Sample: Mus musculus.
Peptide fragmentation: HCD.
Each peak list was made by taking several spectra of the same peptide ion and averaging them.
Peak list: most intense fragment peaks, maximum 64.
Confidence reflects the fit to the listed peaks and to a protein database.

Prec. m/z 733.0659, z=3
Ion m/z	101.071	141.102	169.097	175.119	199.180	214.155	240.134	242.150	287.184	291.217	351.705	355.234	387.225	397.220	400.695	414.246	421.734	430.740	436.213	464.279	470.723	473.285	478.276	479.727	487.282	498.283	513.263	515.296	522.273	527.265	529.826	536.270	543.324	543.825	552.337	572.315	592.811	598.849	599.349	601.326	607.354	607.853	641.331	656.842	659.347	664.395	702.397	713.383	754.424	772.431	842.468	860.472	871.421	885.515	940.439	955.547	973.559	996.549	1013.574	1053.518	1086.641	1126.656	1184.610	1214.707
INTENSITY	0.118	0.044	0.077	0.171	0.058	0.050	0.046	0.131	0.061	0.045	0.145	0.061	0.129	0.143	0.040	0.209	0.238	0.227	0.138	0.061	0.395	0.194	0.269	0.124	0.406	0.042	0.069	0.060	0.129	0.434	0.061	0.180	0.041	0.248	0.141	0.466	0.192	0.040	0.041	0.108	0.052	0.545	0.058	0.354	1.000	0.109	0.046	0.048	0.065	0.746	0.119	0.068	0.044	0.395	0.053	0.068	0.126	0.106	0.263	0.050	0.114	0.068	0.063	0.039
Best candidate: [iTRAQ4plex]-S[Phospho]K[iTRAQ4plex]SEASLLQLLSGTPAAR - 55%; alternatively [iTRAQ4plex]-SK[iTRAQ4plex]S[Phospho]EASLLQLLSGTPAAR - 40%
Fragment matches for the leading candidate: immonium Q (101.071), int PA-28 (141.102), int PA (169.097), y1 (175.119), int LQ-28 (214.155), int PAA (240.134), int LQ (242.150), b3-98^2 (287.184), b4-98^2 (351.705), int LLQ (355.234), b5-98^2 (387.225), y4-17 (397.220), b4^2 (400.695), y4 (414.246), b6-98^2 (430.740), b5^2 (436.213), b6-18^2 (470.723), b6^2 (479.727), b7-98^2 (487.282), y5 (515.296), b7-18^2 (527.265), b7^2 (536.270), b8-98^2 (543.825), y6 (572.315), b8^2 (592.811), b9-98^2 (607.853), y7-18 (641.331), b9^2 (656.842), y7 (659.347), b10-98^2 (664.395), b4-98 (702.397), b10^2 (713.383), y8-18 (754.424), y8 (772.431), b6-98 (860.472), b5 (871.421), y9 (885.515), b6-18 (940.439), b7-98 (973.559), y10-17 (996.549), y10 (1013.574), b7-18 (1053.518), b8-98 (1086.641), y11 (1126.656), b8 (1184.610), b9-98 (1214.707)